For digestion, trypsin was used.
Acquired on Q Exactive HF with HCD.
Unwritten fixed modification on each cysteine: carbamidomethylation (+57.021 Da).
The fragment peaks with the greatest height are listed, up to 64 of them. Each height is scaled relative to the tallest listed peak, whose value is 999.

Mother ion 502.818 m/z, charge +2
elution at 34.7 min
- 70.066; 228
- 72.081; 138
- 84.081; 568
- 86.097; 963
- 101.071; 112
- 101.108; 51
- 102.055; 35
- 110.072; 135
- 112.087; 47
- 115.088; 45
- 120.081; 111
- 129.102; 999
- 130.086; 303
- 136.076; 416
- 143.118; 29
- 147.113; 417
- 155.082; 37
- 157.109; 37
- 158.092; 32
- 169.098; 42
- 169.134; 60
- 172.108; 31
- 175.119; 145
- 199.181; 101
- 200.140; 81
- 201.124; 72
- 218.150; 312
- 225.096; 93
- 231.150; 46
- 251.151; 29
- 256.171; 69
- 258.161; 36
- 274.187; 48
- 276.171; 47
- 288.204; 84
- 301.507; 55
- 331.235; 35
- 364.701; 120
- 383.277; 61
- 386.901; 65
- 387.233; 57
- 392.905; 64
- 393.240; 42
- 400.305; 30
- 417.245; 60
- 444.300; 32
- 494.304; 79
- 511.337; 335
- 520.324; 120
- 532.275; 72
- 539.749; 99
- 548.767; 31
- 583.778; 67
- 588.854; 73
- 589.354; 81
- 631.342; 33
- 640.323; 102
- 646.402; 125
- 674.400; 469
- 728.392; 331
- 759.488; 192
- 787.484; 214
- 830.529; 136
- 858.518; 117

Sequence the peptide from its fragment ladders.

Neutral mass 1003.621 Da (precursor m/z 502.818, 2+).

y series, C-terminal end first, starting from the mass of water plus a proton (19.018):
y1 147.113: +128.095 = K
y2 218.150: +71.037 = A
y3 331.235: +113.085 = L/I
y4 494.304: +163.069 = Y
Gap from the last y ion to MH+: 510.32 = residues not identified by this step

Reading from the N-terminal end, the b series starts at a proton (1.007):
b(n) 383.277: +382.270 = residues not identified by this step
b(n) 511.337: +128.060 = Q
b(n) 674.400: +163.063 = Y
b(n) 787.484: +113.084 = L/I
b(n) 858.518: +71.034 = A
Final b -> MH+ less water: 128.10 = K

That gives {382.270}QYLAK; these steps do not settle the rest. Any L could be I.

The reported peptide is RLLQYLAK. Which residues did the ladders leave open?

- RLL: calculated 382.269, observed 382.270
Whole peptide: calculated 1003.618 Da, measured 1003.621.

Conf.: 99%
Fragment annotation:
129.102 y1-H2O
86.097 L/I immonium
84.081 K-NH3 immonium
674.400 b5
147.113 y1
136.076 Y immonium
511.337 b4
218.150 y2
130.086 y1-NH3
787.484 b6
759.488 a6
830.529 a7
646.402 a5
858.518 b7
101.071 Q immonium
200.140 y2-H2O
494.304 y4
201.124 y2-NH3
256.171 b4^2+
383.277 b3
101.108 K immonium
112.087 R-NH3 immonium
331.235 y3
Probably co-isolated: KFPVDELR (2+, m/z 502.28): y1 175.119, b2 276.171, y2 288.204, y3 417.245, y4 532.275, y5 631.342, y6 728.392